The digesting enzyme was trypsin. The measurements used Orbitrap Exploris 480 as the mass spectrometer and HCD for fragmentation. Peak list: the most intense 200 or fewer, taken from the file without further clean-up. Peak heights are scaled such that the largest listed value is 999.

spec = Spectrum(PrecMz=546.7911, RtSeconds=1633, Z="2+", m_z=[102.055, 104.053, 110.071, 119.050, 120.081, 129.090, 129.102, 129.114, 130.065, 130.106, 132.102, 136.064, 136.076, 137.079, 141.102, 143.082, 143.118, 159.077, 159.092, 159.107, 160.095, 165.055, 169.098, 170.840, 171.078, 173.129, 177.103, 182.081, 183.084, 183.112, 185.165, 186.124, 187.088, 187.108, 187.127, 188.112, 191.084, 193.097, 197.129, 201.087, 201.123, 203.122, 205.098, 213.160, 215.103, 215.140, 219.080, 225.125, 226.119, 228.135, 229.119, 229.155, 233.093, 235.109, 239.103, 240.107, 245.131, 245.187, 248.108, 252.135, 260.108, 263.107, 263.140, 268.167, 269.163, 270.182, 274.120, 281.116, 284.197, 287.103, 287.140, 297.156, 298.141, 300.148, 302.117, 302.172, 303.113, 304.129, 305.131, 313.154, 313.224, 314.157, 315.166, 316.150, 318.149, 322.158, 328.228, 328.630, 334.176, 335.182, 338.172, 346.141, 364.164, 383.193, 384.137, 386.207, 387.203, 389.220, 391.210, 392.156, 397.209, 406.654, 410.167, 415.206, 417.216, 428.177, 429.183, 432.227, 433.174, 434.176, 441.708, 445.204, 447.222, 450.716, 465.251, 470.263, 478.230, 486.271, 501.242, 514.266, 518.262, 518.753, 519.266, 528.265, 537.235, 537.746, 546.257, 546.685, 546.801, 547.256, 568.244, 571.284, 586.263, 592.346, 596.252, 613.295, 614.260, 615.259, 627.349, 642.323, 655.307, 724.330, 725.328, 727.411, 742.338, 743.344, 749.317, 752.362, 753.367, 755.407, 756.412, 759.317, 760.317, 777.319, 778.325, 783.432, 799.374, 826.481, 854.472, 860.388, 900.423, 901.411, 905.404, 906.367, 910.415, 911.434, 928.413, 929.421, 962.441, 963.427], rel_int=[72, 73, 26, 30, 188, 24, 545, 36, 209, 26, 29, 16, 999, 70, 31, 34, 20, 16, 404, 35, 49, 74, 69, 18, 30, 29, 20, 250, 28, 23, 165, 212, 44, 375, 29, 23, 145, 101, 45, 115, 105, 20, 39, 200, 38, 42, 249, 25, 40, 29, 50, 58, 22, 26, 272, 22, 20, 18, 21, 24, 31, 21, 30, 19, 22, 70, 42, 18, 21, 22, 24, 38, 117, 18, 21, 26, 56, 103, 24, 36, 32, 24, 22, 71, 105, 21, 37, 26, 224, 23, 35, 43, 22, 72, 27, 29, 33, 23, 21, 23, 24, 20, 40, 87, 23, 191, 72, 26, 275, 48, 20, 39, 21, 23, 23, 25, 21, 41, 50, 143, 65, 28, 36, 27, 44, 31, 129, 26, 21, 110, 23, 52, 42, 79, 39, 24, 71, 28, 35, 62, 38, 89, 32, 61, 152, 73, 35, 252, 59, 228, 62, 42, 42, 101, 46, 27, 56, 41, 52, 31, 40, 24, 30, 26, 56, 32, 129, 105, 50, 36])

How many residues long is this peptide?
11 residues.

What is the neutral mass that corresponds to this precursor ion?
1091.568 Da, where the mass equals 2 times (m/z − 1.00728).

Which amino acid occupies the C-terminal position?
Tyrosine, Y.

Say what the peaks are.
182.081 is y1; 239.103 is y2; 338.172 is y3; 655.307 is y6; 752.362 is y7; 213.160 is b2; 270.182 is b3; 592.346 is b7; 755.407 is b8; 854.472 is b9; 185.165 is a2; 727.411 is a8; 826.481 is a9; 226.119 is GAP internal; 228.135 is VGA internal; 252.135 is PPG internal; 417.216 is PGYV internal; 514.266 is PPGYV internal; 571.284 is PPGYVG internal; 136.076 is imm Y; 137.079 is imm Y+i; 183.084 is y1+i; 240.107 is y2+i; 753.367 is y7+i; 756.412 is b8+i

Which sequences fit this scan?
LVGAPPGYVGY
ID confidence: 99%